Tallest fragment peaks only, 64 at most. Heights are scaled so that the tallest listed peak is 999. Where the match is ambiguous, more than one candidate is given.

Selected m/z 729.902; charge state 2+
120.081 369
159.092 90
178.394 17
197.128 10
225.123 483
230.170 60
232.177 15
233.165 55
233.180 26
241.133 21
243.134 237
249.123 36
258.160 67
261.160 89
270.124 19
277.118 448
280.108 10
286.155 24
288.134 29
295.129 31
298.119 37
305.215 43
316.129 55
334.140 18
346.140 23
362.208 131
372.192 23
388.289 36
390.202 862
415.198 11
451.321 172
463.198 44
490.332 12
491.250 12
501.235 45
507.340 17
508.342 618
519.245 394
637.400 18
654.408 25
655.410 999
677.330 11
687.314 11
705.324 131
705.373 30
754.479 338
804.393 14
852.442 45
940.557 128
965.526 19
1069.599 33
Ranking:
#1 [Acetyl]-SLFEWVFGK[TMTpro] - high
PTMs: acetylation on the N-terminus and a TMTpro tag on K9
Elemental formula: C66[13C]7H104N12[15N]2O17
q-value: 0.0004
Protein's organism: Saccharomyces cerevisiae
Precursor neutral mass: 1457.789 Da
Peak annotations: 120.081 [imm F], 159.092 [imm W], 225.123 [b2-H2O], 233.165 [int LF-CO], 243.134 [b2], 249.123 [int FE-CO], 258.160 [int WV-CO], 261.160 [int LF], 277.118 [int FE], 286.155 [int WV], 288.134 [int EW-CO], 298.119 [int EW-H2O], 305.215 [tag ion], 316.129 [int EW], 362.208 [a3], 372.192 [b3-H2O], 390.202 [b3], 415.198 [int EWV], 451.321 [y1], 463.198 [int FEW], 490.332 [y2-H2O], 491.250 [a4], 501.235 [b4-H2O], 508.342 [y2], 519.245 [b4], 637.400 [y3-H2O], 655.410 [y3], 677.330 [a5], 687.314 [b5-H2O], 705.324 [b5], 754.479 [y4], 804.393 [b6], 940.557 [y5], 1069.599 [y6]

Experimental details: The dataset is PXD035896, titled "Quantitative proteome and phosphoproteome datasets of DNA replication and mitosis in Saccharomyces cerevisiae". organism=Saccharomyces cerevisiae. Sample conditions: strain: W303; material: cells; genotype: wild type; medium: YEPD (yeast extract, peptone, glucose); method: TMT isobaric labelling. Peptides were generated by digestion with trypsin. These are HCD spectra.